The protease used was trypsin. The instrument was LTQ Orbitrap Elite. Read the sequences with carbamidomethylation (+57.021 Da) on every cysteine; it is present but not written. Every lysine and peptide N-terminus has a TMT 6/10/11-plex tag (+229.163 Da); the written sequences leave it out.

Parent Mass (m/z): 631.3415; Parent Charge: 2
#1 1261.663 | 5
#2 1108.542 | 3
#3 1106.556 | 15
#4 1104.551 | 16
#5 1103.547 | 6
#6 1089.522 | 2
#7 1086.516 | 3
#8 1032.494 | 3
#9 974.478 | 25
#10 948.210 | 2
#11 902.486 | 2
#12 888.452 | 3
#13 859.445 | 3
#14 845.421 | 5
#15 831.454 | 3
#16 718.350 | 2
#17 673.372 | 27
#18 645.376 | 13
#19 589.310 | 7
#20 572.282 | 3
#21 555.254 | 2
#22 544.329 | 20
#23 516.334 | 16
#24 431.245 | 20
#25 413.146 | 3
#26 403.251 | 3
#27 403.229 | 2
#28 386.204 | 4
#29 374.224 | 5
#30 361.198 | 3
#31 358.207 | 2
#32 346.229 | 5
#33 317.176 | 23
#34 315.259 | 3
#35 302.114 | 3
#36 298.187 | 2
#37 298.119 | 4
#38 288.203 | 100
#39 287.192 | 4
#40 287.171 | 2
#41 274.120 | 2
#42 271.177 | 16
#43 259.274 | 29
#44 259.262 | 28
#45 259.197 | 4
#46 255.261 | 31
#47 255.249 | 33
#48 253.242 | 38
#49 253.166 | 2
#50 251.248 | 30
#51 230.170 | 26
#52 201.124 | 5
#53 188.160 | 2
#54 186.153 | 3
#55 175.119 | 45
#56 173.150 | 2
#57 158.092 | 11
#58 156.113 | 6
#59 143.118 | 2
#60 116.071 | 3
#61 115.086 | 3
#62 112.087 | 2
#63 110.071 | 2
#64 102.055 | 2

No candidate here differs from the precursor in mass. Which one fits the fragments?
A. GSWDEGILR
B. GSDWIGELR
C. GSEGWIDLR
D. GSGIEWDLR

The answer is GSGIEWDLR, option D. Matched b and y ions per candidate: 6 for A, 7 for B, 8 for C and 13 for D.

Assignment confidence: 0.99
What each peak is: imm. E (102.06); imm. R-NH3 (112.09); y1-NH3 (158.09); y1 (175.12); intact tag (230.17); a1 (259.20); y2-NH3 (271.18); internal-WD-CO (274.12); b1 (287.19); y2 (288.20); internal-WD (302.11); a2 (346.23); b2 (374.22); y3-NH3 (386.20); y3 (403.23); a3 (403.25); b3 (431.25); a4 (516.33); b4 (544.33); y4-NH3 (572.28); y4 (589.31); a5 (645.38); b5 (673.37); y5 (718.35); a6 (831.45); b6 (859.45); y7 (888.45); b7 (974.48)